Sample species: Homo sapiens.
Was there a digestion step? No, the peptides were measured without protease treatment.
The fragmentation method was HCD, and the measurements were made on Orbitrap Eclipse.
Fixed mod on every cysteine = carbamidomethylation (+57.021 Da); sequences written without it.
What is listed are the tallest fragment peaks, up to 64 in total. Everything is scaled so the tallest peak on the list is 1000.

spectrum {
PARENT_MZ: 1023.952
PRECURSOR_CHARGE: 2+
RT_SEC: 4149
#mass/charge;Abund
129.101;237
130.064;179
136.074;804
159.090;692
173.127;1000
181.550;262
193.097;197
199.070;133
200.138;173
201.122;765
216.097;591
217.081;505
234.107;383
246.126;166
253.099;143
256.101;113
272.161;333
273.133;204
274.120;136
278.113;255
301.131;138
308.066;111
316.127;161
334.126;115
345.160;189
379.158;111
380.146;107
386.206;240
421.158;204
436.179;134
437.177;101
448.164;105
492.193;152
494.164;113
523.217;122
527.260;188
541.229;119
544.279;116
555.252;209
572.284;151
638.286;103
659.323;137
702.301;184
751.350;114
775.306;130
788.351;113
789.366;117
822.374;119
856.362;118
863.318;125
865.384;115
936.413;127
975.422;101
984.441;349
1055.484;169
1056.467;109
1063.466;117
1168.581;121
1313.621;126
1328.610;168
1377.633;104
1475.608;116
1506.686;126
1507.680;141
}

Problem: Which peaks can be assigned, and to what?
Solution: 234.107 = y2, 541.229 = y5, 856.362 = y7, 984.441 = y8, 1055.484 = y9, 1168.581 = y10, 1328.610 = y11, 1475.608 = y12, 201.122 = b2, 272.161 = b3, 386.206 = b4, 572.284 = b5, 1063.466 = b9, 1377.633 = b11, 1506.686 = b12, 216.097 = y2-H2O, 217.081 = y2-NH3, 379.158 = y3-H2O, 380.146 = y3-NH3, 436.179 = y4-H2O, 523.217 = y5-H2O, 555.252 = b5-NH3, 702.301 = b6-NH3, 975.422 = b8-NH3, 788.351 = b13-H2O++, 173.127 = a2, 200.138 = int(AK), 246.126 = int(CL-CO), 273.133 = int(NW-CO), 274.120 = int(CL), 278.113 = int(YN), 301.131 = int(NW), 316.127 = int(WE), 345.160 = int(CLA), 421.158 = int(M[Oxidation]CL), 448.164 = int(NWM[Oxidation]), 492.193 = int(M[Oxidation]CLA), 136.074 = imm. Y, 159.090 = imm. W, 1507.680 = b12 M+1

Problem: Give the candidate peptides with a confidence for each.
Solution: SLANWM[Oxidation]CLAKWESGYNT
Est. probability: 99%
Other contenders: nothing close

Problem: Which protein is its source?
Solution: Lysozyme C (LYZ, P61626), residues 42 to 58.

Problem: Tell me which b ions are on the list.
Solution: b2, b3, b4, b5, b9, b11 and b12.